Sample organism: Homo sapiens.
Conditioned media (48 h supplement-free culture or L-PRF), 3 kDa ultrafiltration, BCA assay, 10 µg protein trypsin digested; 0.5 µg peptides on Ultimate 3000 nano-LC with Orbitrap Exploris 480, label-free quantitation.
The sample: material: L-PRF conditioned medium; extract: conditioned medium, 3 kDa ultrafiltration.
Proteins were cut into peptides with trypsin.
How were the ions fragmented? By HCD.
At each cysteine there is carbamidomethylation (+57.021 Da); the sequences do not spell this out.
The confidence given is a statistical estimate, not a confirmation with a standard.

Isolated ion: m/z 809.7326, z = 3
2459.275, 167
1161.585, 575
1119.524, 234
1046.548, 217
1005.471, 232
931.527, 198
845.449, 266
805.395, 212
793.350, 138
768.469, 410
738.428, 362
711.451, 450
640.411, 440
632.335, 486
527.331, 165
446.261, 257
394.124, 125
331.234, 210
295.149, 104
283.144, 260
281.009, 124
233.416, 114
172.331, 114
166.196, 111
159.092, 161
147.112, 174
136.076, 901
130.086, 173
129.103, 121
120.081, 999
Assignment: SGRLLLAGYDDFNCNVWDALK [0.99]
Elemental formula: C108H163N29O33S | Calculated mass: 2426.1689 Da | Error: +2.9 ppm | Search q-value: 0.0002 | Source protein: Guanine nucleotide-binding protein G(I)/G(S)/G(T) subunit beta-1 (GNB1, P62873) | Residues: 281-301 | Taxon: Homo sapiens | Neutral mass: 2426.176 Da
Fragment annotation: Imm-F 120.081, y1-H2O 129.103, y1-NH3 130.086, Imm-Y 136.076, y1 147.112, Imm-W 159.092, y3 331.234, YDD internal 394.124, y4 446.261, b5 527.331, y5 632.335, b6 640.411, b7 711.451, b8 768.469, y7 845.449, b9 931.527, y8 1005.471, b10 1046.548, y9 1119.524, b11 1161.585